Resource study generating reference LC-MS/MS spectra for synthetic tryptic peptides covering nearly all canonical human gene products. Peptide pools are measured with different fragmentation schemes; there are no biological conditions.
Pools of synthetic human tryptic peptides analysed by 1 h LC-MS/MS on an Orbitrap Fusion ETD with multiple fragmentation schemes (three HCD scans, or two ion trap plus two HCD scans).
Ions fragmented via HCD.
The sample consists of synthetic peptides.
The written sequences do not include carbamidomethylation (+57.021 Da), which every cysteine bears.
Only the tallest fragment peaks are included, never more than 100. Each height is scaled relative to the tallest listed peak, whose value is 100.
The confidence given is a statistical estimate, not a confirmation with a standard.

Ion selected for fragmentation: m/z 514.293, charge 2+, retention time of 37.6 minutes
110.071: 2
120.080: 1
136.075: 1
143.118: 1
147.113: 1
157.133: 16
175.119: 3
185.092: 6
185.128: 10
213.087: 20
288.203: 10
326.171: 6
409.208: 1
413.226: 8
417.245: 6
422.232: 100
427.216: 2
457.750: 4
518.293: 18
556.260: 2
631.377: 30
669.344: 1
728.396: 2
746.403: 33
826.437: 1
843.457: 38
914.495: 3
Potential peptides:
- LAPDLTELR, near certain, 99%
Modified residues: none | Bond coverage: 8 of 8 | Precursor neutral mass: 1026.571 Da | Residues the ladder does not order: none
Peak annotations: 157.133 = a2+ | 175.119 = y1+ | 185.092 = int PD-CO | 185.128 = b2+ | 213.087 = int PD | 288.203 = y2+ | 326.171 = int PDL | 413.226 = y7-H2O++ | 417.245 = y3+ | 422.232 = y7++ | 427.216 = int PDLT | 457.750 = y8++ | 518.293 = y4+ | 556.260 = int PDLTE | 631.377 = y5+ | 669.344 = int PDLTEL | 728.396 = y6-H2O+ | 746.403 = y6+ | 826.437 = y7-NH3+ | 843.457 = y7+ | 914.495 = y8+